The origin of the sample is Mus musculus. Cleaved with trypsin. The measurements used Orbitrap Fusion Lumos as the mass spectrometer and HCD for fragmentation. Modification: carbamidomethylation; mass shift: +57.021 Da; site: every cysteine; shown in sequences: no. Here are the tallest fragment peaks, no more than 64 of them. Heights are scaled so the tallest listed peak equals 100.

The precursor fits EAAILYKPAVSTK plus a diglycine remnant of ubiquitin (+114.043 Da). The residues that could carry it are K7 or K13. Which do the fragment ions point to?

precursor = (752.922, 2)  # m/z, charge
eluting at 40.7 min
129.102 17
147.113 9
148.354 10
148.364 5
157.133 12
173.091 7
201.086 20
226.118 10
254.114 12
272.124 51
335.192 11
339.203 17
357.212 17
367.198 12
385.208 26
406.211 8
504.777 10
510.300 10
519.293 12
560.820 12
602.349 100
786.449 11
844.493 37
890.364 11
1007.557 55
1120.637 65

For y(1) at 147.113, y(3) at 335.192 and y(6) at 602.349, K7 gives a match and placement on K13 gives none. Localized to K7: EAAILYK[+114.0429]PAVSTK.

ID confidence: confident, 99%
Peaks accounted for: 129.102 [y(1)-H2O], 147.113 [y(1)], 173.091 [a(2)], 201.086 [b(2)], 254.114 [b(3)-H2O], 272.124 [b(3)], 335.192 [y(3)], 357.212 [a(4)], 367.198 [b(4)-H2O], 385.208 [b(4)], 406.211 [int(YK[+114.0429])], 510.300 [int(K[+114.0429]PAV)], 519.293 [int(LYK[+114.0429])], 560.820 [y(9)^2], 602.349 [y(6)], 844.493 [y(7)], 1007.557 [y(8)], 1120.637 [y(9)]